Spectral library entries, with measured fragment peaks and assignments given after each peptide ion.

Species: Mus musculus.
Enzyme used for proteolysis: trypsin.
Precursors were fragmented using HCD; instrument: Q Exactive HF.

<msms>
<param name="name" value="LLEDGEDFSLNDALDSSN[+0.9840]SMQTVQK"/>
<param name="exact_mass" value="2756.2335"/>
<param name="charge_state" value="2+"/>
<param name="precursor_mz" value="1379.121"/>
<mzs>101.071 110.071 120.081 129.102 130.086 136.076 147.112 187.071 199.180 201.123 212.102 227.066 227.175 228.134 235.108 239.150 240.134 243.134 244.165 245.076 257.160 258.144 263.102 275.170 284.087 302.097 329.181 358.160 374.239 413.130 415.180 417.125 471.244 475.286 510.144 510.255 528.155 536.198 544.226 546.167 564.194 585.333 597.284 603.343 639.295 641.241 657.307 659.252 675.221 734.383 772.334 821.416 919.406 936.443 999.479 1006.439 1023.480 1110.506 1225.534 1338.614 1409.660 1524.686 1638.731 1838.839</mzs>
<intensities>20 13 43 55 14 15 26 24 78 14 13 16 63 20 13 13 16 18 17 18 51 85 14 52 19 47 12 16 44 20 30 29 23 100 15 11 37 13 12 27 18 19 11 43 11 13 21 12 14 37 28 98 19 74 33 15 40 88 95 41 34 30 29 17</intensities>
<ann>"immonium Q" "" "immonium F" "y(1)-H2O+" "y(1)-NH3+" "" "y(1)+" "GE internal" "a(2)+" "SL internal" "" "ED-H2O internal" "b(2)+" "LN internal" "FS internal" "" "" "LE internal" "" "ED internal" "y(2)-H2O+" "y(2)-NH3+" "DF internal" "y(2)+" "EDG-H2O internal" "EDG internal" "QTV internal" "LED internal" "y(3)+" "" "LEDG internal" "DGED internal" "b(4)+" "y(4)+" "" "b(5)-H2O+" "" "" "" "" "" "y(5)-H2O+" "" "y(5)+" "b(6)-H2O+" "" "b(6)+" "" "" "y(6)+" "b(7)+" "y(7)+" "b(8)+" "y(8)+" "" "b(9)+" "y(9)+" "y(10)+" "y(11)+" "y(12)+" "y(13)+" "y(14)+" "y(15)+" "y(17)+"</ann>
</msms>
Probability correct: 99%

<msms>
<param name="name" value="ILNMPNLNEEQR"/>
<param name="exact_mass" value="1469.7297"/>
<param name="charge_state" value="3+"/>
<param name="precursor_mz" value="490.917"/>
<mzs>101.071 102.055 104.053 110.071 115.087 120.081 129.102 130.050 130.086 131.070 133.086 136.075 141.102 143.117 147.113 159.091 167.081 170.092 171.076 171.112 173.128 175.119 177.102 181.097 187.107 197.128 199.180 201.123 209.091 212.102 214.453 215.138 218.149 219.080 227.065 227.175 228.133 229.117 233.164 242.149 244.093 244.165 251.102 261.156 267.115 271.092 280.165 300.155 303.177 341.217 347.228 432.220 475.286 522.302 561.262 588.370 589.374 623.347 658.279 675.303 735.439 736.442 744.405 793.462</mzs>
<intensities>12 21 12 31 12 100 71 8 31 7 10 31 7 7 40 8 9 9 24 9 11 35 12 14 12 10 20 18 9 18 7 8 8 14 7 13 10 7 7 11 10 8 7 8 7 9 7 7 20 33 11 10 9 8 19 15 15 9 10 21 9 10 11 8</intensities>
<ann>"immonium Q" "immonium E" "immonium M" "" "" "" "" "" "" "" "" "" "" "" "" "" "" "" "" "" "" "y(1)+" "" "" "" "" "a(2)+" "" "" "" "" "" "" "" "" "b(2)+" "" "" "" "" "" "" "" "" "" "" "" "" "y(2)+" "b(3)+" "" "y(3)+" "" "" "y(4)+" "" "" "" "y(5)-NH3+" "y(5)+" "" "" "" ""</ann>
</msms>
Probability correct: 99%

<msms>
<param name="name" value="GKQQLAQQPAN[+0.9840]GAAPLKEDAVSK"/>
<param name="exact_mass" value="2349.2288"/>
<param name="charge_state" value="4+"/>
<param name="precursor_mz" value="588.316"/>
<mzs>101.071 120.081 127.087 129.066 129.102 130.086 136.076 141.102 147.113 167.081 169.097 175.119 183.076 186.123 199.071 200.103 209.092 210.123 225.123 226.118 232.140 234.145 238.118 240.097 244.092 244.165 257.124 267.145 283.175 303.177 315.129 345.224 353.181 358.171 374.213 401.181 404.249 424.218 425.214 442.240 483.219 487.297 493.779 501.314 530.222 538.299 555.324 564.770 573.281 593.324 609.335 616.341 626.362 648.320 650.839 659.266 686.359 734.883 745.382 753.412 776.414 908.445 986.549 1048.498</mzs>
<intensities>27 7 27 9 100 9 9 19 17 7 15 22 15 18 6 16 6 29 8 14 16 24 66 10 10 8 9 7 9 6 8 19 8 7 20 10 9 7 6 8 10 20 7 12 10 7 8 13 59 7 7 24 10 7 14 8 9 17 35 15 7 77 29 11</intensities>
<ann>"immonium Q" "" "" "" "y(1)-H2O+" "y(1)-NH3+" "" "" "y(1)+" "" "b(2)-NH3+" "" "" "b(2)+" "" "GAA internal" "" "" "" "" "" "y(2)+" "" "" "AN[+0.9840]G internal" "" "" "" "" "" "AN[+0.9840]GA internal" "" "" "" "" "" "y(4)+" "" "b(4)-NH3+" "b(4)+" "PAN[+0.9840]GAA internal" "" "y(9)++" "" "" "b(5)-NH3+" "b(5)+" "" "" "y(12)++" "b(6)-NH3+" "" "b(6)+" "y(6)+" "y(13)++" "" "y(14)++" "y(15)++" "" "" "y(7)+" "" "y(9)+" ""</ann>
</msms>
Probability correct: 98%

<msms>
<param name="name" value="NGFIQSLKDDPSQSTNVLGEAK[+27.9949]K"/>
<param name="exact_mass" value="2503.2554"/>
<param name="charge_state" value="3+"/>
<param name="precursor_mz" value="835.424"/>
<mzs>101.071 106.274 106.761 112.076 115.595 116.743 120.081 120.524 127.050 129.102 136.076 147.112 155.080 172.071 186.801 199.071 206.028 211.936 213.800 213.818 213.829 213.838 216.098 242.149 291.143 295.139 301.128 302.113 303.202 318.144 319.139 346.140 374.237 432.223 444.245 453.644 532.270 549.790 559.271 560.305 645.355 669.317 673.386 708.262 772.454 871.406 886.494 999.477 1016.527 1074.572 1118.547 1386.694 1904.967 2368.011</mzs>
<intensities>17 7 8 8 7 7 100 8 10 58 11 17 7 39 6 25 6 8 12 25 15 14 9 14 13 8 7 14 17 14 100 15 16 10 9 7 12 7 10 38 13 8 38 9 11 8 17 10 11 26 19 10 8 8</intensities>
<ann>"immonium Q" "" "" "" "" "" "immonium F" "" "" "y(1)-H2O+" "" "y(1)+" "" "b(2)+" "" "" "" "" "" "" "" "" "QS internal" "IQ internal" "a(3)+" "" "b(3)-H2O+" "b(3)-NH3+" "y(2)+" "" "b(3)+" "" "y(3)+" "b(4)+" "SLKD internal" "" "" "" "" "y(5)+" "" "" "y(6)+" "" "y(7)+" "" "y(8)+" "" "" "y(10)+" "b(10)+" "" "" ""</ann>
</msms>
Probability correct: 90%